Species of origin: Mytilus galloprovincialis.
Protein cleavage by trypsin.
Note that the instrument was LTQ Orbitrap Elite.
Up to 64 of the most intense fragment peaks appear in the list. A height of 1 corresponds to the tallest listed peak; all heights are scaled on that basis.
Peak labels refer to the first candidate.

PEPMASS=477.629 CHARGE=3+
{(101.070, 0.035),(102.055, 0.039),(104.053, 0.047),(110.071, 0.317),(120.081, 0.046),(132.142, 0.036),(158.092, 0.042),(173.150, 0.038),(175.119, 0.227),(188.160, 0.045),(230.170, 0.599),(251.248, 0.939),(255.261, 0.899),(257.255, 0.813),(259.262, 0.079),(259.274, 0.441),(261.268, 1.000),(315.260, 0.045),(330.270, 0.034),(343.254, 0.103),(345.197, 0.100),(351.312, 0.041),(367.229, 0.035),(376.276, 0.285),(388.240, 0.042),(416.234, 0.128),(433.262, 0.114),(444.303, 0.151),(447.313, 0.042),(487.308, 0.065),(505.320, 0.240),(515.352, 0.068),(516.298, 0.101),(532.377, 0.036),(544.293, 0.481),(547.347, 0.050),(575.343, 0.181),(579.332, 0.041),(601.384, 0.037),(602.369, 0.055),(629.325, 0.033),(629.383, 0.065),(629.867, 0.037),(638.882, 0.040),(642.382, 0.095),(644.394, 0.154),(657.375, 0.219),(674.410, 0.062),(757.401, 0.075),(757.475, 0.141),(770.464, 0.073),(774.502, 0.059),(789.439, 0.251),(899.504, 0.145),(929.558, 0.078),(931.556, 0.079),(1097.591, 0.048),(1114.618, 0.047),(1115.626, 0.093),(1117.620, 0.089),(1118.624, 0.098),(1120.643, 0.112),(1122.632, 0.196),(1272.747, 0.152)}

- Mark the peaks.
  immonium Q: 101.070
immonium E: 102.055
y1-NH3: 158.092
y1: 175.119
intact tag: 230.170
b1: 345.197
a2: 388.240
b2: 416.234
y2-NH3: 515.352
a3: 516.298
y2: 532.377
b3: 544.293
a4: 629.383
y3-NH3: 644.394
b4: 657.375
y4-NH3: 757.475
b5: 770.464
y4: 774.502
b6: 899.504

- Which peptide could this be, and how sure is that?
  1. [TMT6plex]-DAQILEK[TMT6plex]R - near certain, 99%
Probable co-eluting peptide: [TMT6plex]-ITMVDHEK[TMT6plex]/3 at m/z 477.61, with y1 376.276, b2 444.303, y2 505.320, b3 575.343, y3 642.382, b4 674.410, y4 757.401, b5 789.439